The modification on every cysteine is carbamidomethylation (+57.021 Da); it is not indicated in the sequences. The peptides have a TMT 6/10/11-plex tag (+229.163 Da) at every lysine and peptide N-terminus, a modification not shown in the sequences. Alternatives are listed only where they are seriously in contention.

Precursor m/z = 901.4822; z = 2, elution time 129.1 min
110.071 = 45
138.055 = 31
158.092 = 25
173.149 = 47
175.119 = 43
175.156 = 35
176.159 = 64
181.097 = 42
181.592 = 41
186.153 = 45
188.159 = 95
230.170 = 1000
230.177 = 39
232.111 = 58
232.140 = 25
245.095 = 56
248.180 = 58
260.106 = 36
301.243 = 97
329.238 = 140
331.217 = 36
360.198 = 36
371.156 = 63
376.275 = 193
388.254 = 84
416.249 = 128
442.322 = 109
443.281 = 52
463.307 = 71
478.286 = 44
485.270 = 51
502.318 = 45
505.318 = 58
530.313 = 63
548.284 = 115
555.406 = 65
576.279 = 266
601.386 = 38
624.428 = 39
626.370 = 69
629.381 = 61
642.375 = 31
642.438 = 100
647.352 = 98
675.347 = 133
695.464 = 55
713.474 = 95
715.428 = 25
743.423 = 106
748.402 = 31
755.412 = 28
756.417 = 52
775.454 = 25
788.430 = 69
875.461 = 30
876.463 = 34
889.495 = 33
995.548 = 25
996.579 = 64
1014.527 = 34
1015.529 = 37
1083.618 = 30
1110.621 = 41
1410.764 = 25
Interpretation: WCVISTAEYSK
Match confidence: 99%
Modifications: only the fixed ones; Molecular formula: C76[13C]8H130N16[15N]2O23S; Calculated mass: 1800.9486 Da; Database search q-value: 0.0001; Order not fixed by the main ion series: T6-A7
Marked peaks:
230.170: whole tag
376.275: y1+
388.254: a1+
416.249: b1+
463.307: y2+
548.284: a2+
576.279: b2+
626.370: y3+
647.352: a3+
675.347: b3+
755.412: y4+
788.430: b4+
875.461: b5+
876.463: b5+ iso1
1014.527: y7+
1015.529: y7+ iso1

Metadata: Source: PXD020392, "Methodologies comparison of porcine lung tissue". The analysed material came from Sus scrofa domesticus. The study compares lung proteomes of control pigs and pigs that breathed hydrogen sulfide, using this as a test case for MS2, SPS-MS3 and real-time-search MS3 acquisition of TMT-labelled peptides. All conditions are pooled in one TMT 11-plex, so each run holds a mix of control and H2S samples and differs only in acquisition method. Experimental condition: material: lung tissue; tmt mix: control and hydrogen sulfide inhalation lung samples; fraction: fraction 4. Proteins were digested with trypsin. Acquired on Orbitrap Fusion Lumos with HCD.